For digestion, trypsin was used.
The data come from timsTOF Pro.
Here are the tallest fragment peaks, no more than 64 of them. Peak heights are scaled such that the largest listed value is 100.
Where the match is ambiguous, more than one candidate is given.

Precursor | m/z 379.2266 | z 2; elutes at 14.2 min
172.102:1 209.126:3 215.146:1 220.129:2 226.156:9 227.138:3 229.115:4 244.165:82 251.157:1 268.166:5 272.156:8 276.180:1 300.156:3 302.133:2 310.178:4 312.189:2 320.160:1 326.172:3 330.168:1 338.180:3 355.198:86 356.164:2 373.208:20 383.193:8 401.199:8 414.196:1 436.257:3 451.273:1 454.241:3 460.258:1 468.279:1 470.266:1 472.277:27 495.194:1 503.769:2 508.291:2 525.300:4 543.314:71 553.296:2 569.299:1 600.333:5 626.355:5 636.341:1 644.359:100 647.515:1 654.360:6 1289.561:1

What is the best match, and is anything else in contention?
ITAVEPK, 99%

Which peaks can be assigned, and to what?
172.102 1 n/a
209.126 3 n/a
215.146 1 n/a
220.129 2 n/a
226.156 9 y2-H2O
227.138 3 y2-NH3
229.115 4 n/a
244.165 82 y2
251.157 1 n/a
268.166 5 b3-H2O
272.156 8 y5++
276.180 1 n/a
300.156 3 int. AVE
302.133 2 n/a
310.178 4 n/a
312.189 2 n/a
320.160 1 n/a
326.172 3 int. VEP
330.168 1 n/a
338.180 3 n/a
355.198 86 y3-H2O
356.164 2 n/a
373.208 20 y3
383.193 8 n/a
401.199 8 n/a
414.196 1 n/a
436.257 3 n/a
451.273 1 n/a
454.241 3 n/a
460.258 1 n/a
468.279 1 n/a
470.266 1 n/a
472.277 27 y4
495.194 1 n/a
503.769 2 n/a
508.291 2 n/a
525.300 4 y5-H2O
543.314 71 y5
553.296 2 n/a
569.299 1 n/a
600.333 5 n/a
626.355 5 y6-H2O
636.341 1 n/a
644.359 100 y6
647.515 1 n/a
654.360 6 n/a
1289.561 1 n/a

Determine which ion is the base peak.
m/z 644.359 represents y6, namely the last 6 residues (TAVEPK), charge 1+.

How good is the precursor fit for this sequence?
The m/z calculates to 379.2264, so the error is +0.6 ppm.